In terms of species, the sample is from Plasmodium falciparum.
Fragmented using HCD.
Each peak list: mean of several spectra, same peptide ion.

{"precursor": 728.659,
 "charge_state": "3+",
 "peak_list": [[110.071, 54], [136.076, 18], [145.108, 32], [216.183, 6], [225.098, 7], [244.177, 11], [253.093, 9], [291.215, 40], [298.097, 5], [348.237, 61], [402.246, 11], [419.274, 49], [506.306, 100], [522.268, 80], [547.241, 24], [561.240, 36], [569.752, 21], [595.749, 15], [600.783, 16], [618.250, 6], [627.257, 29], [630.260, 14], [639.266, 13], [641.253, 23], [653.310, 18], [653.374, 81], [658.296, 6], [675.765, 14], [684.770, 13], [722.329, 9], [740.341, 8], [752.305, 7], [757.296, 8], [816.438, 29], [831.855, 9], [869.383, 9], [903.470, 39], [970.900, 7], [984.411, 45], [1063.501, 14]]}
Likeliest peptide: [iTRAQ4plex]-VYDMSEDHC[Carbamidomethyl]SYFSAGK[iTRAQ4plex] - 99%
Theoretical neutral mass: 2182.9543 Da
Bonds covered: 14 of 15
Fragment matches:
110.07,imm H
136.08,imm Y
145.11,tag ion
216.18,a1
225.10,internal-DH-28
244.18,b1
253.09,internal-DH
291.22,y1
298.10,internal-HC[Carbamidomethyl]
348.24,y2
402.25,y3-17
419.27,y3
506.31,y4
522.27,b3
561.24,b8^2
600.78,y9^2
641.25,b9^2
653.31,b4
653.37,y5
658.30,y10^2
675.77,b10-18^2
684.77,b10^2
722.33,b5-18
740.34,b5
757.30,b11-18^2
816.44,y6
831.86,y13^2
869.38,b6
903.47,y7
970.90,y15^2
984.41,b7
1063.50,y8